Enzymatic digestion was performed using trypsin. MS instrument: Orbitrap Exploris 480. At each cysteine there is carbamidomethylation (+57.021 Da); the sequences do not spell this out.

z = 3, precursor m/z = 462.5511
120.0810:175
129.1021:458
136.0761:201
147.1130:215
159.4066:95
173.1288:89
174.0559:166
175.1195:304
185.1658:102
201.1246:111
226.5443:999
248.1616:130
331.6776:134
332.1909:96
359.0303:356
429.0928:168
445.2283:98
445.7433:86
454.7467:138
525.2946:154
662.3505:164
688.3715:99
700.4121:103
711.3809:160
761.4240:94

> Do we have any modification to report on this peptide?
Reportable modification: yes; oxidation on M1.

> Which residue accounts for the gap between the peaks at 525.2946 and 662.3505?
Peak-to-peak difference 137.0559; matches histidine (H), residue mass 137.0589.

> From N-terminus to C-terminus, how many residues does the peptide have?
The peptide has 11 residues.

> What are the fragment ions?
- y1, 175.1195
- y4, 525.2946
- y5, 662.3505
- y5++, 331.6776
- y6, 761.4240
- y7++, 454.7467
- imm F, 120.0810

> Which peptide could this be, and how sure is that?
M[+15.9949]NESFVHNHVR
Confidence in the match: high, 99%

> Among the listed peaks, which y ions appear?
y1, y4, y5, y6 and y7.